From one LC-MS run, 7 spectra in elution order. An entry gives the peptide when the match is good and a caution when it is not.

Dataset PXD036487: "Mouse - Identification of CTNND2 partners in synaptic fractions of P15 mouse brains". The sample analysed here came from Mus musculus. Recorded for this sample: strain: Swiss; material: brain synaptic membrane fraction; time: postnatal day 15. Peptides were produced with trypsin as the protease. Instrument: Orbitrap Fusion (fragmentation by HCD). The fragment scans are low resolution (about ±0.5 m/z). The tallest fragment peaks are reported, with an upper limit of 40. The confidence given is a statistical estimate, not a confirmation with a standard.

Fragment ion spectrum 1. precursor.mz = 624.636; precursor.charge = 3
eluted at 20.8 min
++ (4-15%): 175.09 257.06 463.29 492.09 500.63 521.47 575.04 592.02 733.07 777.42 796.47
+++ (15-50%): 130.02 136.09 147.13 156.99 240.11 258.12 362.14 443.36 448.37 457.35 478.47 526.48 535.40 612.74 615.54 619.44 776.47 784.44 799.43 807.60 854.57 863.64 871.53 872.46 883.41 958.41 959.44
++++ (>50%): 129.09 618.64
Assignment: KENGLFSHSSFSSTSQK as its M+1 isotope - probable; or KEN(deam)GLFSHSSFSSTSQK - unlikely
Bond coverage: 9 of 16; Observed mass: 1870.886 Da (M+1 peak)
Explained peaks, taking the likeliest candidate: y1-H2O (129.09), y1 (147.13), b2-H2O (240.11), b2 (258.12), y3 (362.14), b8-H2O 2+ (448.37), b8 2+ (457.35), y4 (463.29), b9 2+ or y14 3+ (500.63), b10-H2O 2+ (535.40), y11 2+ (592.02), precursor-H2O 3+ (618.64), b7 (776.47), b7 iso1 (777.42), y7 (784.44), y15 2+ (807.60), y8 (871.53), y9 (958.41), y9 iso1 (959.44)

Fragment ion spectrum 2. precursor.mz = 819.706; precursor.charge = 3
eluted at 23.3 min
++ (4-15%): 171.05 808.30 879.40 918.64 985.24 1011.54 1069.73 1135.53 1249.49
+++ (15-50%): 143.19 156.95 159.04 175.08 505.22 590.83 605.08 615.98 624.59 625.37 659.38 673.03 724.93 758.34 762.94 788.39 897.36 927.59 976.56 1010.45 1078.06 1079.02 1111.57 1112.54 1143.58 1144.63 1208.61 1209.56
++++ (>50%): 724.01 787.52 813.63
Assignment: GIMGEDTRNPHHTLNYDSNER as its M+1 isotope - confident
Bond coverage: 10 of 20; Observed mass: 2456.096 Da (M+1 peak)
Explained peaks: a2 (143.19), y1-H2O (156.95), b2 (171.05), y1 (175.08), y4 (505.22), b11 2+ (605.08), y10-H2O 2+ (615.98), b12 2+ (673.03), b13 2+ (724.01), y19 3+ (762.94), precursor-H2O 3+ (813.63), y7-H2O (879.40), y7 (897.36), y15 2+ (927.59), b17 2+ (976.56), y16 2+ (985.24), y8 (1010.45), y18 2+ (1078.06), y9 (1111.57), y9 iso1 (1112.54), y19 2+ (1143.58), b11 (1208.61), b11 iso1 (1209.56)

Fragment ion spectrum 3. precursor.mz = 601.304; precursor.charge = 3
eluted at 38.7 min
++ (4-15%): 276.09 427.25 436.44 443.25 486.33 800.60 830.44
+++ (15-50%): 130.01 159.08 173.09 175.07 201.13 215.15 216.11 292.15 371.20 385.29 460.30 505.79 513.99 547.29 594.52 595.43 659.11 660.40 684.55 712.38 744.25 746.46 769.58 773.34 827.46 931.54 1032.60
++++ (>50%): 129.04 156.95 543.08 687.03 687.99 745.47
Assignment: RSSHDWTTGLLSPSTR as its M+1 isotope - confident
Bond coverage: 10 of 15; Observed mass: 1800.890 Da (M+1 peak)
Explained peaks: a1 (129.04), immonium W (159.08), y1 (175.07), y2 (276.09), b5 2+ (292.15), b6 2+ (385.29), y4-NH3 (443.25), y4 (460.30), b8 2+ (486.33), b9-H2O 2+ (505.79), b15 3+ (543.08), y5 (547.29), y6 (660.40), y7 (773.34), y8 (830.44), y9 (931.54), y10 (1032.60)

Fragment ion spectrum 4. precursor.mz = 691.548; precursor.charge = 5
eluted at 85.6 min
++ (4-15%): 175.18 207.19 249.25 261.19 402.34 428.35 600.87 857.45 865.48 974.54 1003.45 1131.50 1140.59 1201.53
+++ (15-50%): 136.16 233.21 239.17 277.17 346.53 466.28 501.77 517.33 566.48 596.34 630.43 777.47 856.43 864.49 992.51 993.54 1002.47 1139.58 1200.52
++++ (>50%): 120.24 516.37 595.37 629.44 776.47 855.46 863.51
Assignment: WELLQQVDTSTRTHNLEPYFESFINNLR as its M+3 isotope - probable
Bond coverage: 9 of 27; Observed mass: 3452.704 Da (M+3 peak)
Explained peaks: immonium F (120.24), immonium Y (136.16), y1 (175.18), y3 (402.34), y4 (516.37), y4 iso1 (517.33), b10 2+ (600.87), y5 (629.44), y5 iso1 (630.43), y6 (776.47), y6 iso1 (777.47), y7 (863.51), y7 iso1 (864.49), y8-H2O (974.54), y8 (992.51), y8 iso1 (993.54), y9 (1139.58), y9 iso1 (1140.59), b10 (1200.52), b10 iso1 (1201.53)

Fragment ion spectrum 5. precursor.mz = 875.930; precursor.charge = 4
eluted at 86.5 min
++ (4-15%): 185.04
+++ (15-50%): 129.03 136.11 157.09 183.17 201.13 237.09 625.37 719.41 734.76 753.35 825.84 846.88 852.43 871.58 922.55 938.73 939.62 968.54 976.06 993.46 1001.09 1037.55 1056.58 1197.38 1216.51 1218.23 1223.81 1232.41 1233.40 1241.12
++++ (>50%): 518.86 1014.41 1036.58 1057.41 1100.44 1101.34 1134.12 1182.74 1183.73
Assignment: VGGPSKEGGAGAVDEDDFIKAFTDVPSVQIYSSR as its M+2 isotope - probable
Bond coverage: 9 of 33; Observed mass: 3499.691 Da (M+2 peak)
Explained peaks: a2 (129.03), immonium Y (136.11), b2 (157.09), y9 2+ (518.86), y5 (625.37), y6 (753.35), y7 (852.43), y8-NH3 (922.55), b12 (968.54), b21 2+ (1001.09), y9 (1036.58), y9 iso1 (1037.55), y33 3+ (1134.12), b24 2+ or b14 (1182.74), y21 2+ (1216.51), b25 2+ (1232.41)

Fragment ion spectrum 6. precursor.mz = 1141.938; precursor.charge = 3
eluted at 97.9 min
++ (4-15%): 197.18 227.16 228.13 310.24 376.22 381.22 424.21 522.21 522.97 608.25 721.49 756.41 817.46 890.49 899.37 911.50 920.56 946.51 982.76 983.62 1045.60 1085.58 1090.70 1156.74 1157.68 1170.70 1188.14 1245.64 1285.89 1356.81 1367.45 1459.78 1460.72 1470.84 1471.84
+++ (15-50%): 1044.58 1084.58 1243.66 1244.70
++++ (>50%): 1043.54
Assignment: IIVKDTNDNAPMFPSPVINISIPENTLINSR as its M+1 isotope - confident
Bond coverage: 14 of 30; Observed mass: 3422.792 Da (M+1 peak)
Explained peaks: b2 (227.16), y3 (376.22), y9 2+ (522.21), b13-H2O 2+ (721.49), a7 (756.41), y7 (817.46), y16 2+ (890.49), b8 (899.37), b17-H2O 2+ (911.50), b17 2+ (920.56), y8 (946.51), y18 2+ (982.76), y9 (1043.54), y9 iso1 (1044.58), b10 (1084.58), b10 iso1 (1085.58), b20 2+ (1090.70), y10 (1156.74), y10 iso1 (1157.68), y11 (1243.66), y11 iso1 (1244.70), y12 (1356.81), b13 (1459.78), b13 iso1 (1460.72), y13 (1470.84), y13 iso1 (1471.84)

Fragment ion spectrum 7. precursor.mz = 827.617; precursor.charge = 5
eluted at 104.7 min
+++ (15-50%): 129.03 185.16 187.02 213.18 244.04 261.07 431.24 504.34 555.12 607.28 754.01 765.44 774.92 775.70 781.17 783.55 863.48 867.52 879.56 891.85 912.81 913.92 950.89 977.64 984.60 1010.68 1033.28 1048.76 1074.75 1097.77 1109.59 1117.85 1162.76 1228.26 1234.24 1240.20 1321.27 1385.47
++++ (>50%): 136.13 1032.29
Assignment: VLVLDDTN(deam)HERERLDQLFEMADQYQYQVVLVEPK - unlikely; or VLVLDDTNHERERLDQ(deam)LFEMADQYQYQVVLVEPK - unlikely; or VLVLDDTNHER(cit)ERLDQLFEMADQYQYQVVLVEPK - unlikely; or VLVLDDTNHERER(cit)LDQLFEMADQYQYQVVLVEPK - unlikely
Observed mass: 4133.049 Da
Explained peaks, taking the likeliest candidate: y1-H2O (129.03), immonium Y (136.13), a2 (185.16), b2 (213.18), y2 (244.04), y7-H2O (765.44), y7 (783.55), y9 (1074.75), a10 (1109.59), b19 2+ (1162.76), b20 2+ (1228.26), b22 2+ (1321.27), b23 2+ (1385.47)